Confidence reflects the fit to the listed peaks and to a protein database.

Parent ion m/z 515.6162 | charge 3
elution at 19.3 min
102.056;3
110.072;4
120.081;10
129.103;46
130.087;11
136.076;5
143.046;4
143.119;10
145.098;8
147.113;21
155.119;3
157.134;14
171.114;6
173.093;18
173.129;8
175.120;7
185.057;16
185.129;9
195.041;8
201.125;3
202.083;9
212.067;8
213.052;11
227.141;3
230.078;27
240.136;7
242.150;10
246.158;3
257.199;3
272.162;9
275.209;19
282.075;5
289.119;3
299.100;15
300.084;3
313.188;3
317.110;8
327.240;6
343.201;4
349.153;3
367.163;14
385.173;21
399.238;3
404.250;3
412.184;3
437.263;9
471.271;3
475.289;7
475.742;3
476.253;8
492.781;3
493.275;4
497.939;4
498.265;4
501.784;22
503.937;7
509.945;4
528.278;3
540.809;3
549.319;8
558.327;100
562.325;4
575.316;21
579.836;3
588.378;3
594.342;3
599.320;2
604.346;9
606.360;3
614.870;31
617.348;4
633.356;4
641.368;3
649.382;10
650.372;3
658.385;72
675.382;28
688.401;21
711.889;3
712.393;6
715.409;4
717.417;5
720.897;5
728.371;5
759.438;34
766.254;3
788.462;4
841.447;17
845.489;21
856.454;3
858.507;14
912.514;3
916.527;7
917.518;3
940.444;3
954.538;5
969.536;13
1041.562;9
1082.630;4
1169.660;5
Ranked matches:
* DNSILEREIAEKK (0.99)
Mass error: +4.0 ppm
Source protein: DNA segregation ATPase FtsK/SpoIIIE, S-DNA-T family (SAMN02745219_00374, A0A1M6BB59)
Protein positions: 276-288
Fragment assignments: y9^2 558.327, y11^2 658.385, y1-H2O 129.103, y10^2 614.870, b2 230.078, y8^2 501.784, y1 147.113, y2 275.209, b3-H2O 299.100, b2-NH3 213.052, y1-NH3 130.087, y11-H2O^2 649.382, a2 202.083, y7^2 437.263, b3 317.110, b2-H2O 212.067, y9-H2O^2 549.319, SI-CO internal 173.129, y4 475.289, y6 717.417, y12^2 715.409, y8-NH3^2 493.275, precursor-NH3^3 509.945, y2-H2O 257.199, y8-H2O^2 492.781, SI internal 201.125, b4-H2O 412.184, LER internal 399.238, Imm-E 102.056, y3 404.250, LERE internal 528.278, y10-NH3^2 606.360, y5 588.378, a3 289.119, b8-NH3 940.444, b3-NH3 300.084
Probable second peptide in the scan: LAGIAQSTLR/2 at m/z 515.31, with y1 175.120, b2 185.129, b3 242.150, y5 604.346, b7 641.368, y6 675.382, y7 788.462, y8 845.489, y9 916.527

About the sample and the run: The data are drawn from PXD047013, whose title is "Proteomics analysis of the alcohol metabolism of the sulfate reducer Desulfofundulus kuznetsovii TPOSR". The sample originates from Desulfofundulus sp. TPOSR. Cell pellets sonicated in Tris-HCl, reduced (DTT), denatured (urea), alkylated (acrylamide), protein aggregation capture on magnetic beads, trypsin digestion, C8 cleanup; nanoLC C18 50 min gradient, Orbitrap Exploris 480 MS/MS, label-free quantification. Sample details: strain: TPOSR (DSM 110707); genome: GCF_011393055.1; material: cells; treatment: lactate (20 mM) as electron donor; time: mid-exponential phase. The enzyme used for digestion was trypsin. These are HCD spectra acquired on Orbitrap Exploris 480.